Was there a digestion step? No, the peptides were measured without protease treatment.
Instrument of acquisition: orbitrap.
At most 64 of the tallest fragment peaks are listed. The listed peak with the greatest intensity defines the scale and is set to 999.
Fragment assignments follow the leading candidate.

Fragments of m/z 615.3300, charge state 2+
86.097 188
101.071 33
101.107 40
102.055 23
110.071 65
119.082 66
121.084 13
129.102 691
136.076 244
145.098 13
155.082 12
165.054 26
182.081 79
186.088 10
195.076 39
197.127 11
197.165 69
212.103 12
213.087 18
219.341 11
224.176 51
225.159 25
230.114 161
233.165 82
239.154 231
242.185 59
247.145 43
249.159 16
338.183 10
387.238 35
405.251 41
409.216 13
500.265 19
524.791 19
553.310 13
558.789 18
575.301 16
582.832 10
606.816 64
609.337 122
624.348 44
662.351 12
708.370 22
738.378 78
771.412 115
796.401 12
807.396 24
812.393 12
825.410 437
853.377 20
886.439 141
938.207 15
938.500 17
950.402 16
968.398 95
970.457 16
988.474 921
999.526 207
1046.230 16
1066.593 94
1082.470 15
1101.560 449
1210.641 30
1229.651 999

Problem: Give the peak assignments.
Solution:
imm L/I: 86.097
a1: 101.107
imm E: 102.055
imm Y: 136.076
y1: 182.081
b2-H2O: 224.176
b2-NH3: 225.159
b2: 242.185
y2: 338.183
b3-H2O: 387.238
b3: 405.251
y3: 409.216
b9(2+): 524.791
precursor-NH3(2+): 606.816
y5: 609.337
y6: 738.378
y7-H2O: 807.396
y7: 825.410
y8-H2O: 970.457
y8: 988.474
y9: 1101.560
precursor: 1229.651

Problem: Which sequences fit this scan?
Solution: KLYSESLARY
Conf.: confident, 99%
Runners-up: -